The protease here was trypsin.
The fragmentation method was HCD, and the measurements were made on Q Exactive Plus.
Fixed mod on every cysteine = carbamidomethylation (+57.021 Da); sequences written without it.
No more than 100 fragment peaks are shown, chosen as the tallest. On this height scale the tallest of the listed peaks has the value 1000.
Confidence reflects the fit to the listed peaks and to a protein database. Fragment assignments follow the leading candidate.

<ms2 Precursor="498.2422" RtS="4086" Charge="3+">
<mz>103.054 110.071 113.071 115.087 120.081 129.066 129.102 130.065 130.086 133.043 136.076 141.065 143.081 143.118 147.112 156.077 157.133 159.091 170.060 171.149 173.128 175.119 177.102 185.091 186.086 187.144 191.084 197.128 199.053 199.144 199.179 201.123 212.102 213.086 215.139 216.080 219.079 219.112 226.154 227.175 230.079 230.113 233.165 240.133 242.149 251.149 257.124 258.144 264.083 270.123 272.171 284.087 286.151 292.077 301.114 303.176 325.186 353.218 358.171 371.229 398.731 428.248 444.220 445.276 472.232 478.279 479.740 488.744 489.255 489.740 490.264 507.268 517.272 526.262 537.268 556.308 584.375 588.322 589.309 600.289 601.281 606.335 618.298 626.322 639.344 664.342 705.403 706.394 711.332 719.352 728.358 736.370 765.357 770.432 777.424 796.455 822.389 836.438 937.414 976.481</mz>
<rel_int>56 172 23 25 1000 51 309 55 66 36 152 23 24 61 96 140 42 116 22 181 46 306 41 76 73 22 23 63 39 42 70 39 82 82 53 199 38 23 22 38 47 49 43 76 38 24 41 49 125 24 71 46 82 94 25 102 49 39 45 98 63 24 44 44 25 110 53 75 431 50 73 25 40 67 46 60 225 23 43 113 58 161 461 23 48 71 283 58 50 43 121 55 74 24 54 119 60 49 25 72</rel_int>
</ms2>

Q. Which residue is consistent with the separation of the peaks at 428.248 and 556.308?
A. Spacing 128.060 -> glutamine (Q), residue mass 128.059.

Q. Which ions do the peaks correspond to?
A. 175.12 (y1 +R), 303.18 (y2 +Q), 489.26 (y3 +W), 618.30 (y4 +E), 765.36 (y5 +F), 822.39 (y6 +G), 937.41 (y7 +D), 258.14 (b2 +KE), 371.23 (b3 +I), 428.25 (b4 +G), 556.31 (b5 +Q), 728.36 (b7 +DG), 286.15 (y2-17), 472.23 (y3-17), 600.29 (y4-18), 240.13 (b2-18), 353.22 (b3-18), 711.33 (b7-17), 301.11 (internal GQD), 120.08 (imm F), 159.09 (imm W)

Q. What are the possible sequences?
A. KEIGQDGFEWQR (99%)

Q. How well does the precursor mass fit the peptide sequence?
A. Calculation gives m/z 498.2442, hence an error of -3.9 ppm.

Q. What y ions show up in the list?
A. y1, y2, y3, y4, y5, y6 and y7.

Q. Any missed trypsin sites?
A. 1, C-terminal to K1.